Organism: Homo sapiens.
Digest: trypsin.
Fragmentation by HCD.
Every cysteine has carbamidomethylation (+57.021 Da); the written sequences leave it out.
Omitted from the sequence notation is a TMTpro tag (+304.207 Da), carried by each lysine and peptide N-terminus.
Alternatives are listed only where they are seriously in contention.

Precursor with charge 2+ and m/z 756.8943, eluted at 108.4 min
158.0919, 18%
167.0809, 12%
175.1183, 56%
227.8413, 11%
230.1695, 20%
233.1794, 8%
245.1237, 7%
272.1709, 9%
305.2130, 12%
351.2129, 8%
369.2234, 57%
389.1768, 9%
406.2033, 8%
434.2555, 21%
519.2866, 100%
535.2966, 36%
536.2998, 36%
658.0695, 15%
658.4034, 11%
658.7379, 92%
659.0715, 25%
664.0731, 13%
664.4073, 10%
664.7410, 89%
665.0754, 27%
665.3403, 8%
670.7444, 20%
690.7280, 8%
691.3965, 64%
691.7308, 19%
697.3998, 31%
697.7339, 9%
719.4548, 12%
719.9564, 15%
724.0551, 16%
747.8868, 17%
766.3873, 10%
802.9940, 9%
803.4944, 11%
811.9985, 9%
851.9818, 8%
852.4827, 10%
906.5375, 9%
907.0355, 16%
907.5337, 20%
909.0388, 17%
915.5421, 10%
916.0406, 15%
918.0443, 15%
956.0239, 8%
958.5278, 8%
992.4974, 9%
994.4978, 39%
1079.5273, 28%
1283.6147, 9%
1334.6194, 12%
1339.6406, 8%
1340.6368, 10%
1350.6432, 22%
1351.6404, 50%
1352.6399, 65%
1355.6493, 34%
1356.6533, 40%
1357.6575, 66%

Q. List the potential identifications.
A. ESGSTLDLSGSR (0.99)

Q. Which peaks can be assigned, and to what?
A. 158.0919 y1-NH3 | 175.1183 y1 | 245.1237 y2-NH3 | 305.2130 intact tag | 389.1768 y4-NH3 | 406.2033 y4 | 434.2555 b1 | 519.2866 y5 | 665.3403 b4 | 747.8868 prec-H2O^2 | 766.3873 b5 | 992.4974 y10 | 994.4978 b7 | 1079.5273 y11